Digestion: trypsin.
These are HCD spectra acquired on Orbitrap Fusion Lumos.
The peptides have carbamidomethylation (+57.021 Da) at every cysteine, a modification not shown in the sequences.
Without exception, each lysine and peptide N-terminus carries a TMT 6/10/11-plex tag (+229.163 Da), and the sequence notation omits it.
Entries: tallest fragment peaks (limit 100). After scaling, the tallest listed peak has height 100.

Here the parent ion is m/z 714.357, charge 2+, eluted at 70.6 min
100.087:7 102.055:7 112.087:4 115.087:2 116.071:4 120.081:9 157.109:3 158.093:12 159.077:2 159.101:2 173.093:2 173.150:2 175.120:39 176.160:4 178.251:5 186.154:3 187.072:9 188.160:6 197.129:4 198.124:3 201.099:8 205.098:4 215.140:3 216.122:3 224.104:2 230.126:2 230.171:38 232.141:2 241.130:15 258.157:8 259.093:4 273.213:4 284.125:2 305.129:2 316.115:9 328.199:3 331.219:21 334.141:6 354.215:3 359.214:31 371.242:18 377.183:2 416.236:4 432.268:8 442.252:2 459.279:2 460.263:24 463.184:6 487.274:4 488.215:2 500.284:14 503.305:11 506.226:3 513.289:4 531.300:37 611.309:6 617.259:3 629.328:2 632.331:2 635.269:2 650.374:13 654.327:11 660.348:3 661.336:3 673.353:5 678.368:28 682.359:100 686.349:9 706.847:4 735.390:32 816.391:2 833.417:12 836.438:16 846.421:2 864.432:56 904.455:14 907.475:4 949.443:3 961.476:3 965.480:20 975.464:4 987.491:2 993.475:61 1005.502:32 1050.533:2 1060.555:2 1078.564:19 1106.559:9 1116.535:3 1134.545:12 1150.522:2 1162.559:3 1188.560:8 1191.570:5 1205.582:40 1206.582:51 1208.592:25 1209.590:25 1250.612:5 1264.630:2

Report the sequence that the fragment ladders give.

The neutral mass is 1426.699 Da for the 2+ precursor at m/z 714.357.

b series from the N-terminal end, starting value H+ (1.007):
b1 359.214: +358.207 = E with the terminal +229.16
b2 460.263: +101.049 = T
b3 531.300: +71.037 = A
b4 678.368: +147.068 = F
b5 735.390: +57.022 = G
b6 864.432: +129.042 = E
b7 993.475: +129.043 = E
b8 1106.559: +113.084 = L/I
How far from the last b ion to MH+ minus water? 303.14 = a gap that could be M(+15.99) + R

Combined: ETAFGEEL<gap 303.14>. These steps give only the mass of each gap. Mass does not tell L from I, so L stands for either.

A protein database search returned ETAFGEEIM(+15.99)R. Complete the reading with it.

The gap of 303.14 is M(+15.99)R, calculated 303.137.
Its calculated mass is 1426.697 Da, and the precursor gives 1426.699.

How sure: confident
Explained peaks: y1 +R at 175.120, b1 +E at 359.214, b2 +T at 460.263, b3 +A at 531.300, b4 +F at 678.368, b5 +G at 735.390, b6 +E at 864.432, b7 +E at 993.475, b8 +I at 1106.559, y1-H2O at 157.109, y1-NH3 at 158.093, y2-CH4SO at 258.157, y2-NH3 at 305.129, y3-CH4SO at 371.242, y4-CH4SO at 500.284, y5-CH4SO at 629.328, y6-CH4SO at 686.349, y7-CH4SO at 833.417, y8-CH4SO at 904.455, y9-CH4SO at 1005.502, b2-H2O at 442.252, b3-H2O at 513.289, b6-H2O at 846.421, b7-H2O at 975.464, a1 at 331.219, a2 at 432.268, a3 at 503.305, a4 at 650.374, a6 at 836.438, a7 at 965.480, a8 at 1078.564, parent-CH4SO++ at 682.359, int. GEE at 316.115, int. FGE at 334.141, int. TAFG at 377.183, int. FGEE at 463.184, imm E at 102.055, imm R-NH3 at 112.087, imm F at 120.081, tag ion at 230.171